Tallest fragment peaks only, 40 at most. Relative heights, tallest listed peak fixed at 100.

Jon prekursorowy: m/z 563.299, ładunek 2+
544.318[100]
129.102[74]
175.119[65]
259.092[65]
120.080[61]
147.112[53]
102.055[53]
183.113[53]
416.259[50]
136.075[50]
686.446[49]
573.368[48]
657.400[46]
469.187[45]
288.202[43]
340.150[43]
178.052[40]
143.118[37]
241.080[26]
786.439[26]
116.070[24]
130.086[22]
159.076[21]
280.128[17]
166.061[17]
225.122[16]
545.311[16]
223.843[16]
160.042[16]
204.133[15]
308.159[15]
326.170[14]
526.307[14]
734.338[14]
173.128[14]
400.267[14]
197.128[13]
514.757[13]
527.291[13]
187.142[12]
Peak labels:
m/z 102.055: E immonium
m/z 175.119: y1
m/z 183.113: a2
m/z 288.202: y2
m/z 340.150: b3
m/z 416.259: y3
m/z 469.187: b4
m/z 526.307: y4-H2O
m/z 527.291: y4-NH3
m/z 544.318: y4
m/z 657.400: y5
m/z 786.439: y6
Plausible peptides:
- [Gln->pyro-Glu]-QVEEIQQLR 0.99
Modifications: cyclisation to pyroglutamate on the N-terminus
Cleavages seen: 6 of 8
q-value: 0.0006
Protein match: Uncharacterized protein (DDB_G0284779, Q54P57)
Residues: 99-107
Taxon: Dictyostelium discoideum

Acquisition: The study's record names Dictyostelium discoideum and Salmonella enterica subsp. enterica serovar Typhimurium str. 14028S. Peptides were generated by digestion with trypsin. Precursors were fragmented using HCD; instrument: Q Exactive.